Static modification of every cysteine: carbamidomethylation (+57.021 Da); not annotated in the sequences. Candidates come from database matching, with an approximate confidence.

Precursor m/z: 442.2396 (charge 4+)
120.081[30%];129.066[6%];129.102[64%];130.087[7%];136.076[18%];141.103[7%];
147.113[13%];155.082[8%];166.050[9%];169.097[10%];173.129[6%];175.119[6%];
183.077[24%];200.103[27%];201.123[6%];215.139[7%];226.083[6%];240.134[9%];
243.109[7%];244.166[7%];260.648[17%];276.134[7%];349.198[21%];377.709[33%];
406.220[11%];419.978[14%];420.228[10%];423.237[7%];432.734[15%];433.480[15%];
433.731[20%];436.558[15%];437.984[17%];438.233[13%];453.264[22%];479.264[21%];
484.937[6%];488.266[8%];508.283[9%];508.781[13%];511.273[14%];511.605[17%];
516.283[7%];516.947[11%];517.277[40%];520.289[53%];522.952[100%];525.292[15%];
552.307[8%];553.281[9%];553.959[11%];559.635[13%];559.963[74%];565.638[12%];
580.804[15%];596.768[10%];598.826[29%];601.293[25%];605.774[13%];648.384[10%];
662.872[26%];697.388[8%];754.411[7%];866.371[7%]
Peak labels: 175.12 -> y1 +R; 423.24 -> y3 +TF; 520.29 -> y4 +P; 260.65 -> y4++; 648.38 -> y5 +K; 453.26 -> y8++ +GTV; 598.83 -> y10++ +YQ; 662.87 -> y11++ +K; 484.94 -> y12+++ +Q; 522.95 -> y13+++ +N; 565.64 -> y14+++ +Q; 200.10 -> b2 +AQ; 508.78 -> y9-NH3++; 183.08 -> b2-NH3; 437.98 -> parent-NH3++++; 120.08 -> immonium F; 136.08 -> immonium Y; 438.23 -> parent-NH3++++ M+1
Leading candidate: AQNQKYQGTVKPTFR
Assignment confidence: 0.99
Other contenders: nothing close
Modifications: none
Chemical formula: C78H124N24O23
Calculated monoisotopic mass: 1764.9271 Da
Precursor mass error: +1.2 ppm
Explained intensity: 39%
Cleavages seen: 10 of 14
Precursor neutral mass: 1764.929 Da
Residues whose order the peaks leave open: Y6-Q7, G8-V10, T13-F14

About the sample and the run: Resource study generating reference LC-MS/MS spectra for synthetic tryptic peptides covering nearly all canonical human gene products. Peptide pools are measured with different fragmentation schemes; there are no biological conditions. Sample conditions: run type: standard. Dissociation method: HCD. Material: synthetic peptides.